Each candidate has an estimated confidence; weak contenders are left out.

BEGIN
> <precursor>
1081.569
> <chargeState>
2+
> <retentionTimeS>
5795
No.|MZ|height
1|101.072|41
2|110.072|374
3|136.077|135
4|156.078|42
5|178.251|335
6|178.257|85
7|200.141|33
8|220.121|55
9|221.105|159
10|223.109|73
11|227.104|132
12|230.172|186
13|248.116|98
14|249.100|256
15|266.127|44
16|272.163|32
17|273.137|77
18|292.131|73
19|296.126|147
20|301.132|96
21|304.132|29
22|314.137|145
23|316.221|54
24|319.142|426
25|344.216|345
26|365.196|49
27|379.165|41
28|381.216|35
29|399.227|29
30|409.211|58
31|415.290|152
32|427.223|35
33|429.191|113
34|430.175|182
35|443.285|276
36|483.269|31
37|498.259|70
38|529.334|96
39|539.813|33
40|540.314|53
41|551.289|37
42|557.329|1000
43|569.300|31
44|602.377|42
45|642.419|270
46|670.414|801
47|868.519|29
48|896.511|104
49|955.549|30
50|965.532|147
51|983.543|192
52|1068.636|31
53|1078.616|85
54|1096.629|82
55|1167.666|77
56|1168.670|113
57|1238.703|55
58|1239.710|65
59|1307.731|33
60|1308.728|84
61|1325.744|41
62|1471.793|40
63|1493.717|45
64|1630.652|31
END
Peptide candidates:
  [TMT6plex]-NVNIPESIAASYQVQHY (confident, 99%)
Mods: a TMT 6/10/11-plex tag on the N-terminus | Intensity explained: 77% | Protein match: NMT1/THI5 like domain protein (Dhaf_2659, B8FW73) | Residues: 269-285 | Termini: one end was not made by the enzyme | Order not shown by the fragments: P5-E6, Y12-Q15, H16-Y17
Fragment assignments:
ion	m/z
immonium Q	101.07
immonium H	110.07
immonium Y	136.08
int. PE	227.10
whole tag	230.17
int. QH	266.13
int. SIA	272.16
int. YQ	292.13
int. PES-H2O	296.13
y2-H2O	301.13
int. PES	314.14
a1	316.22
y2	319.14
b1	344.22
int. VQH	365.20
int. SYQ	379.17
a2	415.29
int. IPES	427.22
y3-H2O	429.19
y3-NH3	430.18
b2	443.29
int. PESIA	498.26
a3	529.33
b3	557.33
int. PESIAA	569.30
a4	642.42
b4	670.41
a6	868.52
b6	896.51
a7	955.55
b7-H2O	965.53
b7	983.54
a8	1068.64
b8-H2O	1078.62
b8	1096.63
b9	1167.67
b10	1238.70
b10 M+1	1239.71
b11-H2O	1307.73
b11	1325.74

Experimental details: The sample material stems from Desulfitobacterium hafniense DCB-2. Sample details: strain: DCB-2; material: cells; extract: OFF-Gel peptide fraction; fraction: 05. The protease used was trypsin. Mass spectrometer Orbitrap Fusion Lumos, fragmentation HCD.